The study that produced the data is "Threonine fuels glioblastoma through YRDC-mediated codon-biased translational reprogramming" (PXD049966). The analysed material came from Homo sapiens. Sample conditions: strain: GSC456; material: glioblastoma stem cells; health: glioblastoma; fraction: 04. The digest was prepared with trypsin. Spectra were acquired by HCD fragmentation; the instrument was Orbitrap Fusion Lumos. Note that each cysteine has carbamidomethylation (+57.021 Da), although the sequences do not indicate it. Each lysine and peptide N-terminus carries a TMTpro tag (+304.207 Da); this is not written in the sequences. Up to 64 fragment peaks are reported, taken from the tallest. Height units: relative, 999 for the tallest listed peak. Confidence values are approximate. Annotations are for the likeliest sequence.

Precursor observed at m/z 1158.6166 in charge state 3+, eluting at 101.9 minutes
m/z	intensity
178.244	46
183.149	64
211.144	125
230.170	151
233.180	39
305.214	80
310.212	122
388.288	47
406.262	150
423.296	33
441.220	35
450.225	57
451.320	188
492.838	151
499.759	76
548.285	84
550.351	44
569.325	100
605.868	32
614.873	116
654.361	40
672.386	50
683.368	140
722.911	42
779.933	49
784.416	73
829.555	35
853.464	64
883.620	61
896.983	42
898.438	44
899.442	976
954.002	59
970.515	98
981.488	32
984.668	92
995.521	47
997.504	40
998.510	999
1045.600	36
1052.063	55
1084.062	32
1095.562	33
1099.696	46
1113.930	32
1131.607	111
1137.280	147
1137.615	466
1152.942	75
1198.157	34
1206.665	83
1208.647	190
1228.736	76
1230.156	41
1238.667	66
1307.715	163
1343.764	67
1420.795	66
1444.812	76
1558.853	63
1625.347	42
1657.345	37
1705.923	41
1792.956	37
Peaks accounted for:
mz,ion
183.149,PL-28 internal
211.144,PL internal
305.214,tag ion
310.212,VPL internal
406.262,b1
423.296,PLVL internal
451.320,y1
492.838,y3^2+
550.351,y4^2+
569.325,b2
605.868,y5-18^2+
614.873,y5^2+
672.386,y6^2+
683.368,b3
722.911,y7^2+
779.933,y8^2+
784.416,b4
853.464,y9^2+
883.620,y2
896.983,y10^2+
899.442,b5
954.002,y11^2+
970.515,a6
981.488,b6-17
984.668,y3
998.510,b6
1052.063,y13-64^2+
1084.062,y13^2+
1095.562,b7
1099.696,y4
1137.280,prec-64^3+
1137.615,prec-64^3+ isotope
1152.942,prec-17^3+
1206.665,y16-64^2+
1208.647,b8
1228.736,y5
1230.156,y16-17^2+
1238.667,y16^2+
1307.715,b9
1343.764,y6
1420.795,b10
1444.812,y7
1558.853,y8
1705.923,y9
1792.956,y10
Proposed sequence: TYNTDVPLVLM[+15.9949]NSFNTDEDTKK
Confidence: 0.99
Modifications: oxidation on M11
Calculated monoisotopic mass: 3472.8217 Da
Matched intensity: 85%
Bonds covered: 21 of 21